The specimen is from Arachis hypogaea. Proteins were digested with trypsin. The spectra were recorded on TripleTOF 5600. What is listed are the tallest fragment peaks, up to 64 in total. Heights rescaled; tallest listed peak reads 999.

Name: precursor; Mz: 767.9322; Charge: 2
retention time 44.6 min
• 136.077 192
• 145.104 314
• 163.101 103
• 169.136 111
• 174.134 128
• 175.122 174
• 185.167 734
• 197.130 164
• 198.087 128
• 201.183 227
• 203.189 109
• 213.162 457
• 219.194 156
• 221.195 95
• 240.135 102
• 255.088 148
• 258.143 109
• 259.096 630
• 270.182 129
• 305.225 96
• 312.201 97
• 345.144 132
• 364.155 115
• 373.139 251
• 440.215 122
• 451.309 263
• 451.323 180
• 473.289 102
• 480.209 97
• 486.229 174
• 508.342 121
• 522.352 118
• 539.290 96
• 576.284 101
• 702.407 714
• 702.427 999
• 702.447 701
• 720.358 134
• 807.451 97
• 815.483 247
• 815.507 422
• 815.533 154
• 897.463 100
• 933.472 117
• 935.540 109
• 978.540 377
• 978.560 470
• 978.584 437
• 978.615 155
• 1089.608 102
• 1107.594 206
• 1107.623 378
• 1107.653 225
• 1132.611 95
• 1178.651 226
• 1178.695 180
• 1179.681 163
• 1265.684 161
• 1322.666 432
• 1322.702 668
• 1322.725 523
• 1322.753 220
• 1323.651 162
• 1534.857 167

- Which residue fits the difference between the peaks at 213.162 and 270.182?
  The distance between the peaks is 57.020, which fits the residue mass of glycine (G), 57.021.

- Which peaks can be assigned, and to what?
  175.122 [y1], 702.427 [y6], 815.507 [y7], 978.584 [y8], 1107.623 [y9], 1178.651 [y10], 1265.684 [y11], 1322.702 [y12], 213.162 [b2], 270.182 [b3], 720.358 [b7], 1089.608 [y9-H2O], 539.290 [b6-H2O], 185.167 [a2], 1534.857 [precursor], 345.144 [internal GSAE], 136.077 [immonium Y]

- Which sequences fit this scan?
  {"VLGSAEYLPVFALR": "99%"}

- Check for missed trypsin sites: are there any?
  None.

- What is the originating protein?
  K Homology domain-containing protein (Ahy_A02g008888, A0A445EFN7), residues 288 to 301; it is shared, with other genes numbering 1.

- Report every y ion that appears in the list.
  y1, y6, y7, y8, y9, y10, y11 and y12.

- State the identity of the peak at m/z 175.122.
  The peak at m/z 175.122 belongs to y1, i.e. the last residue (R), charge 1+.